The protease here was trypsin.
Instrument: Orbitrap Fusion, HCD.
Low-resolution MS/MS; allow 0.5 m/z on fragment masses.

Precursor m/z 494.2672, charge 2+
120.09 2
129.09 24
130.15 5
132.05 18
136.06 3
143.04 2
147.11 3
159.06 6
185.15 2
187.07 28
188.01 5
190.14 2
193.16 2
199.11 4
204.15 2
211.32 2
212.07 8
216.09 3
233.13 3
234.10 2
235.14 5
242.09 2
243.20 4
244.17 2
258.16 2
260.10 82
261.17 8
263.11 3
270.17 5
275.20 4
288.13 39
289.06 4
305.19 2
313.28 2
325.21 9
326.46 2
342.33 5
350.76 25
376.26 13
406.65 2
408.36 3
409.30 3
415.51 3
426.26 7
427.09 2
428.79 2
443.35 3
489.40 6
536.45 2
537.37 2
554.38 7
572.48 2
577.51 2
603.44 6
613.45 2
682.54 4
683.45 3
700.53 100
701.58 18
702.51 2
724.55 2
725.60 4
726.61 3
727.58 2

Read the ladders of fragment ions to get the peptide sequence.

Precursor m/z 494.2672 at 2+ works out to 986.520 Da neutral mass.

y ladder from the C-terminus, baseline water + proton = 19.018:
y1 147.11: +128.09 = K/Q
y2 275.20: +128.09 = K/Q
y3 376.26: +101.06 = T
y4 489.40: +113.14 = L/I
y5 603.44: +114.04 = N
y6 700.53: +97.09 = P
The gap from the last y ion to the whole peptide (MH+) is 287.00, which corresponds to tentatively M + R, or T + W, order unknown

Together the steps give <gap 287.00>PNLT(K/Q)(K/Q), with each open stretch written as its mass. Mass does not tell L from I, so L stands for either.

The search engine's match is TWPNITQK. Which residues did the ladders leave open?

287.00 Da is TW, whose residues add up to 287.127.
Calculated mass 986.519 Da; observed 986.520 Da.

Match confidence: 99%
Fragment annotation:
| m/z | ion |
|---|---|
| 129.09 | y1-H2O+ |
| 147.11 | y1+ |
| 260.10 | a2+ |
| 270.17 | b2-H2O+ |
| 275.20 | y2+ |
| 288.13 | b2+ |
| 350.76 | y6++ |
| 376.26 | y3+ |
| 489.40 | y4+ |
| 603.44 | y5+ |
| 682.54 | y6-H2O+ |
| 700.53 | y6+ |
| 701.58 | y6+ isotope |